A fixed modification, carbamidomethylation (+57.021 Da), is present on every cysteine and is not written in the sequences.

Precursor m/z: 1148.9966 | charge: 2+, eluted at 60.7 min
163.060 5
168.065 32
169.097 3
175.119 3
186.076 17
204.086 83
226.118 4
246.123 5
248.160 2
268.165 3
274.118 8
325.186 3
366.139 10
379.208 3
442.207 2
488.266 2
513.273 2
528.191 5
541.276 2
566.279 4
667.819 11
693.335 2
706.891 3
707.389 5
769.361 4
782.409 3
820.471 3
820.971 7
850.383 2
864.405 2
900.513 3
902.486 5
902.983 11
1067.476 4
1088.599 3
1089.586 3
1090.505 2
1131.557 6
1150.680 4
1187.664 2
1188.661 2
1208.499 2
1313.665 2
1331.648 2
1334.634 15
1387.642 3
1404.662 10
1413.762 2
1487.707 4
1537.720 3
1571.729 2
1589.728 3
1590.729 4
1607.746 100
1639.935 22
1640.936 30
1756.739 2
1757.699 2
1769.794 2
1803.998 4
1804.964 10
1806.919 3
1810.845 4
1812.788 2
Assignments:
mz,ion
175.119,y(1)
693.335,y(6)
864.405,y(8)
1131.557,y(11)
566.279,y(11)^2+
274.118,b(2)
442.207,b(4)
541.276,b(5)
246.123,a(2)
168.065,HexNAc-2H2O oxonium
186.076,HexNAc-H2O oxonium
204.086,HexNAc oxonium
366.139,HexHexNAc oxonium
528.191,Hex2HexNAc oxonium
1404.662,Y0
1607.746,Y1
1810.845,Y2
169.097,internal-PA
268.165,internal-PAV
325.186,internal-PAVG
Candidates:
  SWPAVGN[+892.3172]CSSALR (prob. 0.90)
PTMs: an N-glycan of composition HexNAc2Hex3 on N7
Error: -0.1 ppm
Matched intensity: 59%
Source protein: Hemopexin (HPX, P02790)
Residues: 181-193
Protein's organism: Homo sapiens
Measured neutral mass: 2295.979 Da
Order taken from the database: S1-W2, P3-A4, G6-N7, C8-L12

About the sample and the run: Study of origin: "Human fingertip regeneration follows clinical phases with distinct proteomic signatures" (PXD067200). Biological source: Homo sapiens. Conditions of this sample: material: wound fluid; clinical group: fingertip amputation wound; treatment: silicone finger cap. Enzyme used for proteolysis: trypsin. What were the spectra measured on? Q Exactive HF.